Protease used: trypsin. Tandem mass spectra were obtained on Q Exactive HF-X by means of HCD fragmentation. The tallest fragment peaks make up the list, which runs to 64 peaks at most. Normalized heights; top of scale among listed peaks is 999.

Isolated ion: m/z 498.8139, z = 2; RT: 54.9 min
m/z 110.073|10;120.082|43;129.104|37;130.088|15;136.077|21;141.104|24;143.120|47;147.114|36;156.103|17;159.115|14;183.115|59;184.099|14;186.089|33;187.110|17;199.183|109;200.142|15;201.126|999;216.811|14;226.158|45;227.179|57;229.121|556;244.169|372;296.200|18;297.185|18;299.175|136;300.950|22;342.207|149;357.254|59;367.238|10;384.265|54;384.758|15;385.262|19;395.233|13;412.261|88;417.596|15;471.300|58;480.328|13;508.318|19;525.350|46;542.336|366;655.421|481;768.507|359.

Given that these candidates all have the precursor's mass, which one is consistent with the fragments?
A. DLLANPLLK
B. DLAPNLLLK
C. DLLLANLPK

C, i.e. DLLLANLPK.

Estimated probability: 99%
Ion assignments: y1-H2O at 129.104; y1-NH3 at 130.088; y1 at 147.114; int. AN at 186.089; int. LL-CO at 199.183; a2 at 201.126; y2-H2O at 226.158; int. LL at 227.179; b2 at 229.121; y2 at 244.169; int. LAN at 299.175; b3 at 342.207; y3 at 357.254; y7²⁺ at 384.758; int. LLAN at 412.261; y4 at 471.300; b5-H2O at 508.318; y5 at 542.336; y6 at 655.421; y7 at 768.507